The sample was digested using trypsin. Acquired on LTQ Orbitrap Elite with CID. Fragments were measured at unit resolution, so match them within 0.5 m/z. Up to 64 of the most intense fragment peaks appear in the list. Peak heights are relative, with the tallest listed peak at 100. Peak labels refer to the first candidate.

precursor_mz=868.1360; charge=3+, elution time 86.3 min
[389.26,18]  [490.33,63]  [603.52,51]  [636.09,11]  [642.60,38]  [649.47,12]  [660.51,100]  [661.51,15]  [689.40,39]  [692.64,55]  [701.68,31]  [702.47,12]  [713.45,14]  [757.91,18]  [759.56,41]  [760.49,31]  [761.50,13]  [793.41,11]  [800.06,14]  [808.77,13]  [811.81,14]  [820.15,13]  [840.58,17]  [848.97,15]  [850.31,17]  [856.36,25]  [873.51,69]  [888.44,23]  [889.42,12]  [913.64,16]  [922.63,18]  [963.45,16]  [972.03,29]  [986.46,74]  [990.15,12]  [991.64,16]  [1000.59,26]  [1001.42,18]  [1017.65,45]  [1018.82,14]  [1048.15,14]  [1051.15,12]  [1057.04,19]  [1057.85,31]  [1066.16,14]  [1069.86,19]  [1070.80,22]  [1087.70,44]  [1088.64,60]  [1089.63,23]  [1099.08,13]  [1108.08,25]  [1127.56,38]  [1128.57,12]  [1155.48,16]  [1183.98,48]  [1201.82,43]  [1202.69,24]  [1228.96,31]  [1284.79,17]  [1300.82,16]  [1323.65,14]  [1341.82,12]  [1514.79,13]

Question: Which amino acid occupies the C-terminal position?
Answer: Lysine [K].

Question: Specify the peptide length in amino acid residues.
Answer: It has 25 residues.

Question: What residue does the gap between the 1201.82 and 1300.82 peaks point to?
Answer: For a gap of 99.00, the match is valine (V), with residue mass 99.07.

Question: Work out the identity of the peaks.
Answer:
  389.26 y3
  490.33 y4
  603.52 y5
  660.51 y6
  759.56 y7
  1017.65 y9
  1088.64 y10
  1201.82 y11
  1300.82 y12
  689.40 b6
  873.51 b8
  1087.70 b10
  1514.79 b15
  757.91 b15²⁺
  793.41 b16²⁺
  972.03 b19²⁺
  1057.04 b21²⁺
  1228.96 b24²⁺
  800.06 y16-H2O²⁺
  1284.79 b13-H2O
  991.64 b20-H2O²⁺
  1048.15 b21-H2O²⁺
  692.64 b14-H2O²⁺ or y13-H2O²⁺
  701.68 y13²⁺ or b14²⁺
  1000.59 b20²⁺ or y9-NH3
  661.51 y6 isotope
  1018.82 y9 isotope
  1089.63 y10 isotope
  1202.69 y11 isotope

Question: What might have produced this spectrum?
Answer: {"AM[Oxidation]LEDIAILTGGTVIAEEVGLTLEK": 0.99}

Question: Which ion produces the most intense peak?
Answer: m/z 660.51 is identified as y6, representing the last 6 residues (GLTLEK), charge 1+.

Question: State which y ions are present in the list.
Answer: y3, y4, y5, y6, y7, y9, y10, y11 and y12.

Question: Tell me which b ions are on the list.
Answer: b6, b8, b10, b15, b16, b19, b21 and b24.